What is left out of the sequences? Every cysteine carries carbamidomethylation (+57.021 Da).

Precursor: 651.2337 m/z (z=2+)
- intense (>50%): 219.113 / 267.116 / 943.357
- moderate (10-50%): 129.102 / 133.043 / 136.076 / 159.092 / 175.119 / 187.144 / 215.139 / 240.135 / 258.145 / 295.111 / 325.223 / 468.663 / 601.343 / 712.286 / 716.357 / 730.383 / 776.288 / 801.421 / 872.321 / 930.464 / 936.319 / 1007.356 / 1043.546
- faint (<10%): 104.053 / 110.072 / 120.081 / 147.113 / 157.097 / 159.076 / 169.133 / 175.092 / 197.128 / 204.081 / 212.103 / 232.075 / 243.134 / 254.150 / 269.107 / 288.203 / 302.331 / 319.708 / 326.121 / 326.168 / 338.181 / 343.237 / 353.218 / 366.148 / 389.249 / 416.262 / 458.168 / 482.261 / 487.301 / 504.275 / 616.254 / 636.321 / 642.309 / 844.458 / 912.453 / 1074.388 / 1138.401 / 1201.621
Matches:
* YMACCMM[Oxidation]YR 0.55
* YMACCM[Oxidation]MYR 0.45
Localization is not certain.
Source protein: Tubulin alpha chain (QR46_0176, A0A132P0L0); Position in protein: 319-327; Taxon: Giardia duodenalis
What each peak is (top candidate):
- y1, 175.119
- y2, 338.181
- y4, 616.254
- y5, 776.288
- y6, 936.319
- y6^2, 468.663
- y7, 1007.356
- y8, 1138.401
- b2, 295.111
- b3, 366.148
- y5-64, 712.286
- y6-64, 872.321
- y7-64, 943.357
- a2, 267.116
- immonium M, 104.053
- immonium C(cam), 133.043
- immonium Y, 136.076
Probably co-isolated: VGTLEAENAQLR (2+), giving b2 157.097, b3 258.145, y2 288.203, y3 416.262, y4 487.301, y5 601.343, y6 730.383, y7 801.421, y8 930.464, y9 1043.546, y11 1201.621

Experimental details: Sample species: Giardia duodenalis assemblage B. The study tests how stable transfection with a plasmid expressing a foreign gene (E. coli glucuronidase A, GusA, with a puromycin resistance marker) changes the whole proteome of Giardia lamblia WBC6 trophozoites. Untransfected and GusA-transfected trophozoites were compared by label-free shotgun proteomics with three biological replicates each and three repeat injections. Sample conditions: strain: WBC6; material: trophozoites; genotype: wild type (untransfected); medium: modified TYI-S-33. Enzymatic digestion was performed using trypsin. Recorded with HCD fragmentation (instrument: Q Exactive HF).